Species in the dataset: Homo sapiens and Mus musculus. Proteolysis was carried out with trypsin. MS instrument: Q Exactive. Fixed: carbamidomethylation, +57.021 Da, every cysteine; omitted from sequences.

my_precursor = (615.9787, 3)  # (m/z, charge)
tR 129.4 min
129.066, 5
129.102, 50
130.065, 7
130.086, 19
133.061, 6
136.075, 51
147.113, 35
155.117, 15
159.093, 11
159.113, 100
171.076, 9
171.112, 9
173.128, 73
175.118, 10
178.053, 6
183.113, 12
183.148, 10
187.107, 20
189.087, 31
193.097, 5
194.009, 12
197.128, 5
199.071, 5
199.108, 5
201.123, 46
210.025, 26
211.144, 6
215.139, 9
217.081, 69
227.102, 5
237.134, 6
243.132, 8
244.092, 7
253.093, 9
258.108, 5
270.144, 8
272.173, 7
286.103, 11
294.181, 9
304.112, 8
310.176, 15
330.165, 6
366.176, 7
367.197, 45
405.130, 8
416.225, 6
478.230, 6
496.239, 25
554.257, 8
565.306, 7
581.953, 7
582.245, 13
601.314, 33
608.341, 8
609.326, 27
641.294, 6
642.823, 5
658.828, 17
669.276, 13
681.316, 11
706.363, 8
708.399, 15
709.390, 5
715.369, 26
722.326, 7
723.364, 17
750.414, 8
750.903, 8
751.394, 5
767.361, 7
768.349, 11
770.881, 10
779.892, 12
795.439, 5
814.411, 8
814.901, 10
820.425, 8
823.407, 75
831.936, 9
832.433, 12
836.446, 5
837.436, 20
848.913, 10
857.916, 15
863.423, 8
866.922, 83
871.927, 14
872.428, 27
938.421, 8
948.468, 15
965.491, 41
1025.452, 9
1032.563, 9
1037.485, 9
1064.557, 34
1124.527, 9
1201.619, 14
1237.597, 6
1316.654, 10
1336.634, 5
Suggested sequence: LSSELN(deam)HVQEVLEGYK (high, 99%)
PTMs: deamidation on N6 | Elemental formula: C81H128N20O29 | Calculated monoisotopic mass: 1844.9156 Da | Precursor error: -0.7 ppm | Share of listed intensity explained: 63% | Backbone bonds with an ion: 15 of 15 | Precursor neutral mass: 1844.914 Da | Residues whose order the peaks leave open: none
Matched peaks:
mz,ion
147.113,y1
310.176,y2
367.197,y3
496.239,y4
609.326,y5
708.399,y6
837.436,y7
965.491,y8
1064.557,y9
1201.619,y10
601.314,y10^2+
1316.654,y11
658.828,y11^2+
715.369,y12^2+
779.892,y13^2+
823.407,y14^2+
866.922,y15^2+
201.123,b2
1237.597,b11
129.102,y1-H2O
130.086,y1-NH3
478.230,y4-H2O
948.468,y8-NH3
706.363,y12-H2O^2+
770.881,y13-H2O^2+
814.901,y14-NH3^2+
857.916,y15-H2O^2+
183.113,b2-H2O
270.144,b3-H2O
863.423,b8-H2O
173.128,a2
189.087,int. SE-CO
199.071,int. SE-H2O
215.139,int. EL-CO
217.081,int. SE
237.134,int. HV
243.132,int. EL
253.093,int. N(deam)H
258.108,int. QE
286.103,int. SSE-H2O
304.112,int. SSE
330.165,int. SEL
366.176,int. LN(deam)H
136.075,immonium Y